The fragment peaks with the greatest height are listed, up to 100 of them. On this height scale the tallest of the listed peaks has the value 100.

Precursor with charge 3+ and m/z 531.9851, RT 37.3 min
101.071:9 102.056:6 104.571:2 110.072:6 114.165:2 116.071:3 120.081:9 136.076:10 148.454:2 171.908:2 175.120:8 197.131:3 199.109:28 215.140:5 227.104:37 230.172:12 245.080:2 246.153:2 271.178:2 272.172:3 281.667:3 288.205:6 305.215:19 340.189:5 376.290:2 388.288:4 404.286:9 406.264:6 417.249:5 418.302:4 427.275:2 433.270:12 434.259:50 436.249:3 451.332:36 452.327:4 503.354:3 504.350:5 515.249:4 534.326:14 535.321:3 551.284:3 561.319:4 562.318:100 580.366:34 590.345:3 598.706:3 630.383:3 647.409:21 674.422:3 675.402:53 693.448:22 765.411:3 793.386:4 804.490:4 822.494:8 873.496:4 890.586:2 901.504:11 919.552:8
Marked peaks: 101.071 is Q immonium, 102.056 is E immonium, 199.109 is int(PE-CO), 227.104 is int(PE), 305.215 is whole tag, 340.189 is int(LPE), 406.264 is a1, 434.259 is b1, 534.326 is a2, 562.318 is b2, 580.366 is y2, 647.409 is a3, 675.402 is b3, 693.448 is y3, 804.490 is y4-H2O, 822.494 is y4, 901.504 is b5, 919.552 is y5
Proposed sequence: (+304.21)-EQLPELEK(+304.21)
Probability correct: 0.99
Not ruled out: none
Molecular formula: C59[13C]14H122N12[15N]4O22; Theoretical neutral mass: 1592.9271 Da; Precursor error: +4.0 ppm; Intensity explained: 68%; Backbone bonds with an ion: 6 of 7; From protein: Rap guanine nucleotide exchange factor 4 (Rapgef4, Q9EQZ6); Protein positions: 621-628; Taxon: Mus musculus; Order not shown by the fragments: E7-K8

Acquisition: The biological source of the sample is Mus musculus. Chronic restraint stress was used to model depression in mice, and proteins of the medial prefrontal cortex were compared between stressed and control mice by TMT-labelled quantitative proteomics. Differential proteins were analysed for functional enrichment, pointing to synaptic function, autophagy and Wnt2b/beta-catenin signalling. Recorded for this sample: material: medial prefrontal cortex. Proteins were proteolysed with trypsin. Data were collected on Orbitrap Fusion Lumos.